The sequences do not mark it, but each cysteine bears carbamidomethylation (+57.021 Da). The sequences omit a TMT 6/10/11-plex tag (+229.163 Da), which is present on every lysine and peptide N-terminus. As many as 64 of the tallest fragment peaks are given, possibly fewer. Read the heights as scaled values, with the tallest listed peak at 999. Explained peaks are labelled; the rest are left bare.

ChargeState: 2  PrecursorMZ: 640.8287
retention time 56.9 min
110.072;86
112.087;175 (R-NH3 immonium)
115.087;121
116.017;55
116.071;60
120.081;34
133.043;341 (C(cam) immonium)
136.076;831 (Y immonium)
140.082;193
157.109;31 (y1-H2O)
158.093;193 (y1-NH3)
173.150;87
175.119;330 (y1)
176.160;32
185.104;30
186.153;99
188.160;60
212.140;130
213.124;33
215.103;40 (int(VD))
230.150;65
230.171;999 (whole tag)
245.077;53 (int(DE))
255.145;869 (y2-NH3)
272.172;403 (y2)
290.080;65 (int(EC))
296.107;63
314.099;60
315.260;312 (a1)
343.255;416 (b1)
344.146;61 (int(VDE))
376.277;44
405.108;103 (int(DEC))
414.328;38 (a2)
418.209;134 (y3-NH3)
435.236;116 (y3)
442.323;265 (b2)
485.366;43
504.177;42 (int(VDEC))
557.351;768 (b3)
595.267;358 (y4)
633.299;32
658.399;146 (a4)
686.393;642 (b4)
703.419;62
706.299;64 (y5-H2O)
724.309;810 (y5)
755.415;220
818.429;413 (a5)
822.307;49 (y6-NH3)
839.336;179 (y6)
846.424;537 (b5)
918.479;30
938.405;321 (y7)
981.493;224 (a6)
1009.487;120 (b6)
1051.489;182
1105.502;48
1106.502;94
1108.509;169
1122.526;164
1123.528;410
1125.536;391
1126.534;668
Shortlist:
* LVDECYPR, probability 0.99
PTMs: only the fixed ones
Bonds covered: 7 of 7
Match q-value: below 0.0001
Measured neutral mass: 1279.643 Da
Order not fixed by the main ion series: none

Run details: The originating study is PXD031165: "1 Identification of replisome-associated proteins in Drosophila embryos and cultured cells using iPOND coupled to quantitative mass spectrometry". Species sampled: Drosophila melanogaster. Recorded for this sample: extract: iPOND streptavidin pull-down of EdU-labelled nascent chromatin; multiplexed conditions: EdU pulse and thymidine chase replicates. Protease for the digest: trypsin. Fragmentation: HCD.